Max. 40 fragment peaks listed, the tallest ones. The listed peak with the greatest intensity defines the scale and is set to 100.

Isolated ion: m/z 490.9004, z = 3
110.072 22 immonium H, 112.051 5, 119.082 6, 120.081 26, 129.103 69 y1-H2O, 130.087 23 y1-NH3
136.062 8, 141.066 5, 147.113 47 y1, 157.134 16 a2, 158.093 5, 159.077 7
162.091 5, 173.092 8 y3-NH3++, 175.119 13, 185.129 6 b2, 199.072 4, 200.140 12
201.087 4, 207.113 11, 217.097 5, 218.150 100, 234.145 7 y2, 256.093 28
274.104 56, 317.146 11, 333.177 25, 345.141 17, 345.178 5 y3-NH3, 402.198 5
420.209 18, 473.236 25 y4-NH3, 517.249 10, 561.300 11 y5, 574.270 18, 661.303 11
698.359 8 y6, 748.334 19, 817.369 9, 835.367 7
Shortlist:
1. LAESENEHAQQSK (fairly high)
PTMs: none; Backbone bonds with an ion: 5 of 12; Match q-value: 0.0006
Another precursor seems to contribute: FSSSGGGGGGGR [z=2] - 175.119 = y1, 517.249 = y7, 574.270 = y8, 661.303 = y9, 748.334 = y10, 835.367 = y11

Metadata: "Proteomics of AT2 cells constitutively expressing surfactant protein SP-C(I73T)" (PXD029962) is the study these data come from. organism=Mus musculus. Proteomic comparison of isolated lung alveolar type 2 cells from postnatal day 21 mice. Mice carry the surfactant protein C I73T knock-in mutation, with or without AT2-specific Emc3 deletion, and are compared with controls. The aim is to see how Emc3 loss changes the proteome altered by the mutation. Experimental condition: strain: C57BL/6J; material: isolated lung alveolar type 2 cells; genotype: wild type (WT/CreERT). Digest: trypsin. The measurements used Q Exactive HF as the mass spectrometer and HCD for fragmentation.